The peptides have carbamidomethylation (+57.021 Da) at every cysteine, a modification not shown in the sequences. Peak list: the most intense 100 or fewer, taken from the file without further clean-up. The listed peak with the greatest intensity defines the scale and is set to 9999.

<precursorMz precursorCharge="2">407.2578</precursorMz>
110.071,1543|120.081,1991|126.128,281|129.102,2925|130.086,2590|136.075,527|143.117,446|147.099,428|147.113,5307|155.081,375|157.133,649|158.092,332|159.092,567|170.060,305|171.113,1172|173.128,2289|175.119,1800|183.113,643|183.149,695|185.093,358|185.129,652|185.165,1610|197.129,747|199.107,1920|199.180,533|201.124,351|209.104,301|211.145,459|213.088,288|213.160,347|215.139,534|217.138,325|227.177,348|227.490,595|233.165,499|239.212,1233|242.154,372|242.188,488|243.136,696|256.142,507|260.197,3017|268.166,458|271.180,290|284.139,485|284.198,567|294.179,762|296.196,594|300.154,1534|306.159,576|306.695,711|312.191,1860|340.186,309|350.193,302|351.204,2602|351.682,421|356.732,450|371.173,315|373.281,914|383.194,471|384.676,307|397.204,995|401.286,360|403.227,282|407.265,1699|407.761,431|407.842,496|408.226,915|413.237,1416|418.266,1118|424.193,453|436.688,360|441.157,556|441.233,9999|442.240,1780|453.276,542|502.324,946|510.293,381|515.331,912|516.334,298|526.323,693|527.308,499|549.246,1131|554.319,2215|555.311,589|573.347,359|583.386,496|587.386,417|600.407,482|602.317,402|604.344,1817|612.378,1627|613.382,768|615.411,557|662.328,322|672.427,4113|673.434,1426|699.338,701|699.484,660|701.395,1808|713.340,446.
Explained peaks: 129.102 [y1-H2O], 130.086 [y1-NH3], 147.113 [y1], 197.129 [b2-H2O], 215.139 [b2], 242.188 [y2-H2O], 260.197 [y2], 284.198 [a3], 294.179 [b3-H2O], 312.191 [b3], 502.324 [y4], 526.323 [a5], 554.319 [b5]
Assignment: LTPLELK
Estimated confidence: long shot
Other candidates: TIPELLK [long shot]; TLPEILK [long shot]

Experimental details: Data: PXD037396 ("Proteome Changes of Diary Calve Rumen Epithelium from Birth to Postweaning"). The biological source of the sample is Bos taurus. The sample: strain: Holstein; material: rumen epithelium. The sample was digested using trypsin. Fragmentation by HCD; spectra measured on Q Exactive HF.